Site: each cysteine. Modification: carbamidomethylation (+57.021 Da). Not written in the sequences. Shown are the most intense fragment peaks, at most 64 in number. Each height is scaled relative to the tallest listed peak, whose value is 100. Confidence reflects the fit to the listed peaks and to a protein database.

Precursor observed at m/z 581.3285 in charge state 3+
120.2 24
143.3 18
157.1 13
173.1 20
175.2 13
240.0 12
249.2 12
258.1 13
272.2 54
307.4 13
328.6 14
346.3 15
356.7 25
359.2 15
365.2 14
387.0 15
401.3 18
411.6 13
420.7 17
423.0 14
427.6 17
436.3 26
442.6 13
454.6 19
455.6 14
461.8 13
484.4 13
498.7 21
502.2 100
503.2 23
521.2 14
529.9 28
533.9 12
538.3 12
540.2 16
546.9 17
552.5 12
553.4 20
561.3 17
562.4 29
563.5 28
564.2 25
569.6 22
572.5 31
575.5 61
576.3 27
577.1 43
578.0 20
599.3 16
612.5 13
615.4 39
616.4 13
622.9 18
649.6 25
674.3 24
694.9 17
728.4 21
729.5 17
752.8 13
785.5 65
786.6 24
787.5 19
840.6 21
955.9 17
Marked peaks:
175.2 → y1 +R
272.2 → y2 +P
401.3 → y3 +E
502.2 → y4 +T
615.4 → y5 +I
728.4 → y6 +L
785.5 → y7 +G
359.2 → b4
674.3 → b7 +LTT
157.1 → y1-H2O
173.1 → a2
575.5 → precursor-H2O³⁺
503.2 → y4 iso1
616.4 → y5 iso1
786.6 → y7 iso1
Shortlist:
1. AETGLTTIAVGLITEPR - 98%
Modifications: none
Molecular formula: C76H132N20O26
Mass error: +0.9 ppm

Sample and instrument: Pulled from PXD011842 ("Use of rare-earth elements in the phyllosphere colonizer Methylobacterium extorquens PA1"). The sample originates from Methylorubrum extorquens PA1. Sample conditions: strain: PA1; material: bacterial cells; setting: in planta (Arabidopsis thaliana phyllosphere). Enzyme: trypsin. Acquisition: HCD on Orbitrap Fusion. Low-resolution MS/MS; allow 0.5 m/z on fragment masses.